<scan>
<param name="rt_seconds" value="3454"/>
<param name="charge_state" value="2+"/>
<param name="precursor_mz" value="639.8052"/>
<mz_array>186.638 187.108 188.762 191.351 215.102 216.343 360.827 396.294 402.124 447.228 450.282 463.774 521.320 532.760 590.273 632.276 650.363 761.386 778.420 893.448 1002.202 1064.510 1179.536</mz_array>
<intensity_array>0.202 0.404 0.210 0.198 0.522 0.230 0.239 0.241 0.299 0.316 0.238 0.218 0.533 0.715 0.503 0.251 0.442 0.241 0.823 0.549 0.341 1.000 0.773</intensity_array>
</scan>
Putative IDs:
- VDGNDQEAFRK	0.99
Theoretical neutral mass: 1277.6000 Da
Cleavages seen: 7 of 10
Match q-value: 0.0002
Neutral mass: 1277.596 Da
Specificity: one end was not made by the enzyme
Fragment annotation:
y3 +FRK 450.28
y4 +A 521.32
y5 +E 650.36
y6 +Q 778.42
y7 +D 893.45
y7++ 447.23
y9 +GN 1064.51
y9++ 532.76
y10 +D 1179.54
y10++ 590.27
b2 +VD 215.10
a2 187.11
internal DGND 402.12

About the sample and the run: Species sampled: Chlorobaculum tepidum TLS. Recorded for this sample: material: whole cell lysate; time: 40 hours post incubation. Proteins were proteolysed with trypsin. Fragmentation was carried out by HCD.